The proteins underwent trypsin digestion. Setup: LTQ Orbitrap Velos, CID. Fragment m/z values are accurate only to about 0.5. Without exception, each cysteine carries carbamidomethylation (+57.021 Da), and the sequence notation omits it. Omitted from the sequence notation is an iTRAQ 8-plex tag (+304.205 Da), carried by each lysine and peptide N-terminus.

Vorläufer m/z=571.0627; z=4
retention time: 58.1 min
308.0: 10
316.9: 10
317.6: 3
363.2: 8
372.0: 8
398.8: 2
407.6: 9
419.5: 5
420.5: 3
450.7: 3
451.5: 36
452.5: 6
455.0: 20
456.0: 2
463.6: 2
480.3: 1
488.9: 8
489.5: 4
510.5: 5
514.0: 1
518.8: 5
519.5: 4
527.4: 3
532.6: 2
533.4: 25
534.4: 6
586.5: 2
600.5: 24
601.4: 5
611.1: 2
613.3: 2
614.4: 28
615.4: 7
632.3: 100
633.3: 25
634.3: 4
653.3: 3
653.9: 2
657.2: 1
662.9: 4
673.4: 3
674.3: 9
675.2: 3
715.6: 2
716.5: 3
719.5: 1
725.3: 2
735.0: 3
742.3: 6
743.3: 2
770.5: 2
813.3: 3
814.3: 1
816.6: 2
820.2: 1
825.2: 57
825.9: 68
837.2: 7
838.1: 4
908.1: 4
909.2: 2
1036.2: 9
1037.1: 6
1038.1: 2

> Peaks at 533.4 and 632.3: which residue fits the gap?
The distance between the peaks is 98.9, which fits the residue mass of valine (V), 99.1.

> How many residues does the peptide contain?
14 residues in total.

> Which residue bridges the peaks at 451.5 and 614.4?
The peaks are 162.9 apart, matching tyrosine (Y) with residue mass 163.1.

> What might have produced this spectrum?
1. DLVPDLSNFYAQYK, near certain, 99%

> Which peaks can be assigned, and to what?
308.0 → y2++
316.9 → b3++
372.0 → y3++
407.6 → y4++
451.5 → y1
452.5 → y1 isotope
533.4 → b2
534.4 → b2 isotope
614.4 → y2
615.4 → y2 isotope
632.3 → b3
633.3 → b3 isotope
662.9 → y8++
735.0 → b10++
742.3 → y3
743.3 → y3 isotope
770.5 → b11++
825.9 → y11++